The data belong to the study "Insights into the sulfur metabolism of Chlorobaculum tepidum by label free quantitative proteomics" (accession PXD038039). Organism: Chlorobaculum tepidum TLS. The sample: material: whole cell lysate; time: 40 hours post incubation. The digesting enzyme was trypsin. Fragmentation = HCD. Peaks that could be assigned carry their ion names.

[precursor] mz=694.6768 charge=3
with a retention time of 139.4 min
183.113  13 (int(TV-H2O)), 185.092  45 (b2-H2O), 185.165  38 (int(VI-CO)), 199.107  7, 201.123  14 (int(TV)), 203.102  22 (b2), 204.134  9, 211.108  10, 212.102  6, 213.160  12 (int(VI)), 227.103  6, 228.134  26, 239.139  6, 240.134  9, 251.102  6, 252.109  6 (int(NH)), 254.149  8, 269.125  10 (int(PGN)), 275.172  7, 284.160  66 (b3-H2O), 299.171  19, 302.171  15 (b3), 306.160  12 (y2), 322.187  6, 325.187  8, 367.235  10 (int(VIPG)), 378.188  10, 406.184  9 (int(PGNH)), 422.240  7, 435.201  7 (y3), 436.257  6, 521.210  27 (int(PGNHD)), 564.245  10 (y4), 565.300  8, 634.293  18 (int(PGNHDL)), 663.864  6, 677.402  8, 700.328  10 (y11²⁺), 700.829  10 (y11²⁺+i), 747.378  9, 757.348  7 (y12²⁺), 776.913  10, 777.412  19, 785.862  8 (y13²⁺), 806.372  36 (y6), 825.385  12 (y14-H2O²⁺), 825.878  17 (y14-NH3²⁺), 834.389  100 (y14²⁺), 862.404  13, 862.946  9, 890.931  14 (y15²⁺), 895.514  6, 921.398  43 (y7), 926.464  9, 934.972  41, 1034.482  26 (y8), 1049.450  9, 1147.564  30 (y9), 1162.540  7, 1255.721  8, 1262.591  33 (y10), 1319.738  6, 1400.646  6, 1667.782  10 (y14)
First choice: TTVIPGNHDLIDLEEEMR
How sure: 0.99
Modified residues: none
Theoretical neutral mass: 2081.0099 Da
Share of listed intensity explained: 68%
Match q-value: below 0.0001
Protein: Calcineurin-like phosphoesterase domain-containing protein (CT1595, Q8KC31)
Location: 77-94
Observed mass: 2081.009 Da